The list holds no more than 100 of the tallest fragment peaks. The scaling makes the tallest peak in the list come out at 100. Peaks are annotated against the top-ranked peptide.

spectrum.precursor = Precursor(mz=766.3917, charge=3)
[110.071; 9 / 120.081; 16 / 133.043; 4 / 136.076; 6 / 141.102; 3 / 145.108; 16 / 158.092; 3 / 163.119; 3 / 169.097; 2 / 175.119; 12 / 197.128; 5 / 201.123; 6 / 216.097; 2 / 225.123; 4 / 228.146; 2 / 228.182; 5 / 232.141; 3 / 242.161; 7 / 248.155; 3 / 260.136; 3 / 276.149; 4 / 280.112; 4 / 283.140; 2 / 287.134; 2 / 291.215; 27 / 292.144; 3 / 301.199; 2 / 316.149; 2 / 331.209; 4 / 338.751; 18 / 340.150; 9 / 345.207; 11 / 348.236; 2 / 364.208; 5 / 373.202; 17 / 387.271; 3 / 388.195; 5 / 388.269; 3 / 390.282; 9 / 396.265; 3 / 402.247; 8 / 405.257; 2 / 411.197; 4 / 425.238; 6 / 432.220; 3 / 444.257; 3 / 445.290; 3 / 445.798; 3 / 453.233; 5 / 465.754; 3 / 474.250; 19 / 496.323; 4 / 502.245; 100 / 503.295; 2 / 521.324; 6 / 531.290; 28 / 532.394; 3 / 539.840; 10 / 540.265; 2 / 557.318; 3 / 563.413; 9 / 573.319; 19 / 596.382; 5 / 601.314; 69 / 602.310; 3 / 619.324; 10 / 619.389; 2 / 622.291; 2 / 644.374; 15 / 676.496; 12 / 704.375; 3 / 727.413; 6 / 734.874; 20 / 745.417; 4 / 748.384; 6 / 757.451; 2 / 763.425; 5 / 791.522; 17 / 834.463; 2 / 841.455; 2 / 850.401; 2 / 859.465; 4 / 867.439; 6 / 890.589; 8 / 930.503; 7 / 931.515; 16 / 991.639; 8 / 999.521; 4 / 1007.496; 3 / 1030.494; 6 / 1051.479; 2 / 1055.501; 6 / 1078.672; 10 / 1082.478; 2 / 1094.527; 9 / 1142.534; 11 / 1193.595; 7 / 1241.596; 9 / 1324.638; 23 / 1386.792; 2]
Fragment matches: 291.215 y1, 390.282 y2, 521.324 y3, 763.425 y5, 834.463 y6, 931.515 y7, 232.141 b1, 331.209 b2, 402.247 b3, 531.290 b4, 644.374 b5, 745.417 b6, 859.465 b7, 930.503 b8, 727.413 b6-H2O, 841.455 b7-H2O, 503.295 a4, 120.081 imm(F), 133.043 imm(C(cam)), 145.108 tag ion
ID: [+144.1021]-SVAEITNAC[+57.0215]FEPANQMVK[+144.1021] (0.99)
Mods: an iTRAQ 4-plex tag on the N-terminus, carbamidomethylation on C9 and an iTRAQ 4-plex tag on K18; Molecular formula: C93[13C]6H161N25[15N]2O31S2; Calculated mass: 2296.1435 Da; Precursor error: +4.2 ppm; Matched intensity: 22%; Bond coverage: 14 of 17; Specificity: one end was not made by the enzyme; Residues whose order the peaks leave open: C9-E11, N14-Q15

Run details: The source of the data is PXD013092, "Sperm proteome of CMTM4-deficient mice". Sample organism: Mus musculus. Sample details: material: sperm; itraq mix: Cmtm4 knockout and wild type. The enzyme used for digestion was trypsin. MS/MS acquired on Q Exactive.